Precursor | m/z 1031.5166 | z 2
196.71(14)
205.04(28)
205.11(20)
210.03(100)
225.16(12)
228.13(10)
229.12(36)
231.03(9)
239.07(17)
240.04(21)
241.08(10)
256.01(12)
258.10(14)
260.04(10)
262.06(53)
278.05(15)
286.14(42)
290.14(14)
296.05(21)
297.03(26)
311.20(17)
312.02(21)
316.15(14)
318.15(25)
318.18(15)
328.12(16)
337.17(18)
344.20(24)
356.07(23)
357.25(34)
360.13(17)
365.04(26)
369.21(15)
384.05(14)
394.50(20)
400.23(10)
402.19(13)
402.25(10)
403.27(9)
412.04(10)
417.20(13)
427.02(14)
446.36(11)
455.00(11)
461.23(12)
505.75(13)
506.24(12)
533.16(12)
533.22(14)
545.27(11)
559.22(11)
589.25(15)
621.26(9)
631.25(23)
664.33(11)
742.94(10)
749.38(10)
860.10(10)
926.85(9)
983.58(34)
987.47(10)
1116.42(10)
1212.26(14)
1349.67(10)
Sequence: VEGYPSMEWPTSLDIPLK (prob. 0.60); anything else (prob. 0.40)
Neutral mass: 2061.019 Da
Peak assignments: 357.25 -> y3, 983.58 -> y9, 229.12 -> b2, 286.14 -> b3

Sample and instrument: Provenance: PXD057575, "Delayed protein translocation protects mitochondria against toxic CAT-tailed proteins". The biological material was derived from Saccharomyces cerevisiae. The study screens yeast for factors in mitochondrial ribosome-associated quality control and asks how Pth2, an outer mitochondrial membrane peptidyl-tRNA hydrolase, affects aggregation of CAT-tailed mitochondrial proteins. Sample details: material: cells; treatment: GFP-Trap pull-down of NS-mtGFP; medium: SLac-Ura with 0.5% galactose; time: 20 h growth; extract: on-bead tryptic digest. Digest: trypsin. Spectrometer: impact II. Peaks come from MaxQuant's processed lists, in which most multiply charged fragments are given as 1+.